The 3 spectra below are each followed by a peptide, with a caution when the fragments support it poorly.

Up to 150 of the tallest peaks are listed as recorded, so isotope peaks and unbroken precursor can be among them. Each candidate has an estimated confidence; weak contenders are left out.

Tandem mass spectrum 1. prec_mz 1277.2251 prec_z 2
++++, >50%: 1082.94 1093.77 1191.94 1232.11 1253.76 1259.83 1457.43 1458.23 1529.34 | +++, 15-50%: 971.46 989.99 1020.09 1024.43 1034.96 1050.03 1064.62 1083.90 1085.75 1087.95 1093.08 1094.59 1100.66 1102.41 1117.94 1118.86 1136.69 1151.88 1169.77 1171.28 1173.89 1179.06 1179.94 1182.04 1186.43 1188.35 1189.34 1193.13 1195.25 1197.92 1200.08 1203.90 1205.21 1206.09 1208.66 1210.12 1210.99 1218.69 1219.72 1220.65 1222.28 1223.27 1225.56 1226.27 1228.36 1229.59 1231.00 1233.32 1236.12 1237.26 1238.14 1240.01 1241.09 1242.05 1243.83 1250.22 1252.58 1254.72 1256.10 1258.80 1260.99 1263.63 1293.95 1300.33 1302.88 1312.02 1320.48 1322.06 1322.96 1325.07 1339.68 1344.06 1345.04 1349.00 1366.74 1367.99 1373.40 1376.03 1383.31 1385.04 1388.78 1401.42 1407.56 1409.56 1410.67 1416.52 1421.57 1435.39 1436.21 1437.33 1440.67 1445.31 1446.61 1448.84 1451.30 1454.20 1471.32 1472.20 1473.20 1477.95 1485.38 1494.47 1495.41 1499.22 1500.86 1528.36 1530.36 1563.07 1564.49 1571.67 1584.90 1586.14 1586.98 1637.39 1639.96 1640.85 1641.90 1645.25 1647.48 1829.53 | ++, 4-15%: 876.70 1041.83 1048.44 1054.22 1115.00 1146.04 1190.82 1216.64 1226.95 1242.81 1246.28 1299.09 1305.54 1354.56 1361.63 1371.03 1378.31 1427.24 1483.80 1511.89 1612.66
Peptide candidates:
1) IGHLGFVNELQLLGALSGVEMILK picked at isotope +2 (very low, 25%)
Fragment matches: y8 876.70, y11 1117.94, y12 1231.00, y13 1344.06, b11 1208.66, b12 1322.06, b15 1563.07, b11-18 1190.82, y11 iso1 1118.86, b12 iso1 1322.96

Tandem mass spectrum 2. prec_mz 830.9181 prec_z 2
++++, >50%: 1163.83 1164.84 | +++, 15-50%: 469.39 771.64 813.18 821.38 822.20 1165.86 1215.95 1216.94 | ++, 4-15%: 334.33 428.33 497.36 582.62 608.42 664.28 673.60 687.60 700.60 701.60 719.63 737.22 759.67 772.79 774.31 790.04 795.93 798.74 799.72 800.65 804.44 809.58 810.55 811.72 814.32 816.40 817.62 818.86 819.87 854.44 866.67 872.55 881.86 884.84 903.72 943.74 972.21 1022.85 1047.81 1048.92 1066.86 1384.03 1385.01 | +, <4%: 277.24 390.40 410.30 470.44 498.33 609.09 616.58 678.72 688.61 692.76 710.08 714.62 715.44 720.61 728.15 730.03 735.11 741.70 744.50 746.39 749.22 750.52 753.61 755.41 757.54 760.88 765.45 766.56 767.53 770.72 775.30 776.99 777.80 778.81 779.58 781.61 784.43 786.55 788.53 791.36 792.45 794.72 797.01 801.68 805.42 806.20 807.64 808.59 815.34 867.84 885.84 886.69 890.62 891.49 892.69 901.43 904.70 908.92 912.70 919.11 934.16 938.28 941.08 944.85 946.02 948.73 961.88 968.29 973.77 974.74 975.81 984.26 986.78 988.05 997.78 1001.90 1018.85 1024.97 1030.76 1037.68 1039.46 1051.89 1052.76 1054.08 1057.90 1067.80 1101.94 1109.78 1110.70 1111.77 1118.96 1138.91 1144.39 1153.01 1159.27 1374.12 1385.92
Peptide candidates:
1) IYGYPYSEGAEVAIK picked at isotope +1 (low, 50%)
2) IYGYPYSEGAEVALK picked at isotope +1 (low, 50%)
I/L variants: identical fragment masses.
Fragment matches (top candidate): y7 687.60, y8 816.40, y11 1163.83, y11^2 582.62, y13 1384.03, y14^2 774.31, b2 277.24, b3 334.33, b4 497.36, b6 757.54, a4 469.39, prec-18^2 821.38, b4 iso1 498.33, y7 iso1 688.61, y11 iso1 1164.84, y13 iso1 1385.01

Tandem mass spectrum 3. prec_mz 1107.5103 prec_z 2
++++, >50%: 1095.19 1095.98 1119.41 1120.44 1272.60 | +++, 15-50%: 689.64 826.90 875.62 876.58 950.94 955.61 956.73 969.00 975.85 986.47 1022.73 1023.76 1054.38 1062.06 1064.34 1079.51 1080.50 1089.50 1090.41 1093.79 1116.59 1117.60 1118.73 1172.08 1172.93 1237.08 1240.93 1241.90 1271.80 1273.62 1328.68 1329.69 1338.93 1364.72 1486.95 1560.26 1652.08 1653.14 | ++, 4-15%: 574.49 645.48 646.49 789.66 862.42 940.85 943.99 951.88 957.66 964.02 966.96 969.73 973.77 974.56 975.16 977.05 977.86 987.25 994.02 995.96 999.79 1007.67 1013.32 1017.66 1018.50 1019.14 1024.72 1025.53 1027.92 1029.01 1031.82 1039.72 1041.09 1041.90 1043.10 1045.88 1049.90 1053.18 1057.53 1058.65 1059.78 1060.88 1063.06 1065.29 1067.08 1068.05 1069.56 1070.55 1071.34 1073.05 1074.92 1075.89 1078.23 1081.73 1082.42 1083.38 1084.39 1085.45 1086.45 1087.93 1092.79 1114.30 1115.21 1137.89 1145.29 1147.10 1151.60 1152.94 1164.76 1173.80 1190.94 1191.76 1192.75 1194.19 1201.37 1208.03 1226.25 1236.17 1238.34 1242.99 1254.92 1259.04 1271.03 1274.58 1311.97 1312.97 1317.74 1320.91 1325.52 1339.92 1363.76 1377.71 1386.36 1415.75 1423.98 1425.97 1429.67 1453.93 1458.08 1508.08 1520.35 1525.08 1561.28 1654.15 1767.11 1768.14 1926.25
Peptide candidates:
1) EFGIDPENAFAFWDWVGGR picked at isotope +1 (very high, 99%)
PTMs: none
Bond coverage: 11 of 18
Fragment matches: y5 574.49, y6 689.64, y7 875.62, y8 1022.73, y9 1093.79, y10 1240.93, y11 1311.97, y12 1425.97, y14 1652.08, y15 1767.11, y16^2 940.85, b9 973.77, b11 1191.76, b12 1338.93, b13 1525.08, b9-18 955.61, b12-18 1320.91, y7 iso1 876.58, y8 iso1 1023.76, b11 iso1 1192.75, y10 iso1 1241.90, y11 iso1 1312.97, b12 iso1 1339.92, y14 iso1 1653.14

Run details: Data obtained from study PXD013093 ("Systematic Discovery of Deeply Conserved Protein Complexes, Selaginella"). Taxon: Selaginella moellendorffii. Co-fractionation mass spectrometry of a native protein extract from the spike moss Selaginella moellendorffii to discover conserved protein complexes. One extract from green tissue was separated by size exclusion chromatography and by a triple-column ion exchange series, and each fraction was analysed by LC-MS/MS. Protein cleavage by trypsin. Instrument = Orbitrap Fusion Lumos. Fragment tolerance: 0.5 m/z.